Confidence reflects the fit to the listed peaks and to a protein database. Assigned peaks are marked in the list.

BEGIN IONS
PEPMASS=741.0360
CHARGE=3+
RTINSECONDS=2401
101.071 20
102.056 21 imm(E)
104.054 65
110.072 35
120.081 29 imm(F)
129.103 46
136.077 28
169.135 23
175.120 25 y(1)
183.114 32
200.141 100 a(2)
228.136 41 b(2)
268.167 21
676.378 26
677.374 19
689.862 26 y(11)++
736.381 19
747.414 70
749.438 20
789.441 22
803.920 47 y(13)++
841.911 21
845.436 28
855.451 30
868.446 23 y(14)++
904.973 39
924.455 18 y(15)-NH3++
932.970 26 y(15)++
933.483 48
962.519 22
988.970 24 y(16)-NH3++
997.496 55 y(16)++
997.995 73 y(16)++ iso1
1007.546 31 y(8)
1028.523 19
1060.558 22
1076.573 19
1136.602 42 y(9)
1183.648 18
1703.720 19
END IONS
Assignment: NLEEELDELEEEKSFVLR (prob. 0.90)
Modifications: none
Formula: C96H153N23O37
Backbone bonds with an ion: 8 of 17
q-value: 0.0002
From protein: Uncharacterized protein (DEACI_2558, A0A8S0XXP1)
Protein positions: 27-44
Taxon: Acididesulfobacillus acetoxydans
Observed mass: 2220.086 Da
Stretches of unproven order: N1-L2, L6-D7, E8-L9, E11-L17

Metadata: Organism(s): Acididesulfobacillus acetoxydans. Sample details: strain: DSM 29876; material: cells; medium: anoxic basal medium with glycerol and yeast extract; time: mid-exponential phase; treatment: nitrate as electron acceptor (20 mM nitrate). Enzyme used for proteolysis: trypsin. The measurements used Orbitrap Exploris 480 as the mass spectrometer and HCD for fragmentation.